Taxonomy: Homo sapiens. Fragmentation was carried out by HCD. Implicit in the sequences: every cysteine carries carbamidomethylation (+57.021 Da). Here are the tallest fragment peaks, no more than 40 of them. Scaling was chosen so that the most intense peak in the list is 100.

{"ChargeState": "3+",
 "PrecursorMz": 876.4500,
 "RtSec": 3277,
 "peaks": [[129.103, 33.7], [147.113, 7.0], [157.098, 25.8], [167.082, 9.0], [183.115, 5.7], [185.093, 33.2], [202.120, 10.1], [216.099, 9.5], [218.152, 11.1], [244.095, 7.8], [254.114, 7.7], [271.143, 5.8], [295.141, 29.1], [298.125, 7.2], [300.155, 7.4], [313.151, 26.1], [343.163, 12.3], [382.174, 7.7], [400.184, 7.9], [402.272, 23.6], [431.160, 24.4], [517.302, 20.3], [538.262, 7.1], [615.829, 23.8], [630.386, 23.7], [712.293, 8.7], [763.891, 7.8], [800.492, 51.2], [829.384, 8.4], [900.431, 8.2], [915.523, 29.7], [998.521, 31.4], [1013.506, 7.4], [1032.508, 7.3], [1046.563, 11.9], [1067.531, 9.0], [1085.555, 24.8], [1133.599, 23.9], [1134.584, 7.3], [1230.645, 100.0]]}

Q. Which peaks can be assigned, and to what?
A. 147.113 (y1) | 218.152 (y2) | 402.272 (y4) | 517.302 (y5) | 630.386 (y6) | 800.492 (y8) | 915.523 (y9) | 1046.563 (y10) | 1133.599 (y11) | 1230.645 (y12) | 615.829 (y12^2) | 998.521 (b9) | 1085.555 (b10) | 129.103 (y1-H2O) | 1013.506 (y20-H2O^2) | 157.098 (internal GV) | 167.082 (internal SP-H2O) | 185.093 (internal SP) | 216.099 (internal SQ) | 244.095 (internal NE) | 295.141 (internal PSQ-H2O) | 300.155 (internal LDA) | 313.151 (internal PSQ) | 343.163 (internal NEV) | 400.184 (internal SPSQ) | 431.160 (internal PSMD)

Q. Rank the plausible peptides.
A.
- LKNEVEEGVSPSQPSMDGILDAIAK [very strong]